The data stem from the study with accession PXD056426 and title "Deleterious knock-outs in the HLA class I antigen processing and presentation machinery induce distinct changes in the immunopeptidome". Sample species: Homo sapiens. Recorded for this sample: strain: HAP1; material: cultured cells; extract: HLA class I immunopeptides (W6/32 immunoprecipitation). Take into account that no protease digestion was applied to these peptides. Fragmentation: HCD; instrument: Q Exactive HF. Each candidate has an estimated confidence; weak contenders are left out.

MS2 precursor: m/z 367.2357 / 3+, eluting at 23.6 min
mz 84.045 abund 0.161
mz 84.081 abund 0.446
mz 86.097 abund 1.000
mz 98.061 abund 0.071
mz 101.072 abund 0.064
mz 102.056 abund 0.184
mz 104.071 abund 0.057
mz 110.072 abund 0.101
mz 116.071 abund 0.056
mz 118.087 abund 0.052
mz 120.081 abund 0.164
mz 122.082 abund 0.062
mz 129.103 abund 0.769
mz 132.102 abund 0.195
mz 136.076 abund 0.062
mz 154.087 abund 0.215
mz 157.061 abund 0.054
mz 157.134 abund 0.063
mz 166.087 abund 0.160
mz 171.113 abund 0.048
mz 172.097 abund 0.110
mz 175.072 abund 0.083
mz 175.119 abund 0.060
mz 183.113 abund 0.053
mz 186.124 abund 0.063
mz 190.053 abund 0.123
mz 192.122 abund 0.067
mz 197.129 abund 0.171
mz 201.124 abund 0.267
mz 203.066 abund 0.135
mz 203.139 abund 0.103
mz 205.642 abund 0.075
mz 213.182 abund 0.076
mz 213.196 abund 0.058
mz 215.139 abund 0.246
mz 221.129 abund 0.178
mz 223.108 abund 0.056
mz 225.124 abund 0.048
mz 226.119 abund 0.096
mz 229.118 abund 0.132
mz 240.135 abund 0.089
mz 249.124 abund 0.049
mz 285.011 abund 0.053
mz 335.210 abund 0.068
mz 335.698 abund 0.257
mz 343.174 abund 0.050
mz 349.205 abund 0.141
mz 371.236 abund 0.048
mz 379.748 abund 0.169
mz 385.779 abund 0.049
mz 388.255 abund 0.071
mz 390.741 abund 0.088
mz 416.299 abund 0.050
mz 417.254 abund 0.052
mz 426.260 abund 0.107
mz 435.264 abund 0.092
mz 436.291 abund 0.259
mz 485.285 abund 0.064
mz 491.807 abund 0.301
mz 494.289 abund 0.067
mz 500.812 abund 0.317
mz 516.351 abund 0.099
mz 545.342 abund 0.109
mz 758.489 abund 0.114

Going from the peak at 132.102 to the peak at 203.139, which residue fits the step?
The gap comes to 71.037. The residue that fits is alanine (A), residue mass 71.037.

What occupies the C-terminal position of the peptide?
L/I, leucine or isoleucine.

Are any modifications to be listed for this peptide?
No, none to report.

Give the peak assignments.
[(84.045, "imm. E-H2O"), (84.081, "imm. K-NH3"), (86.097, "imm. L/I"), (102.056, "imm. E"), (132.102, "y1"), (201.124, "a2"), (203.139, "y2"), (229.118, "b2"), (379.748, "y7^2+"), (388.255, "y4"), (436.291, "y8^2+"), (491.807, "y9-H2O^2+"), (500.812, "y9^2+"), (516.351, "y5"), (758.489, "y7")]

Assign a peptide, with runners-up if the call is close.
VEINKKGKAL 99%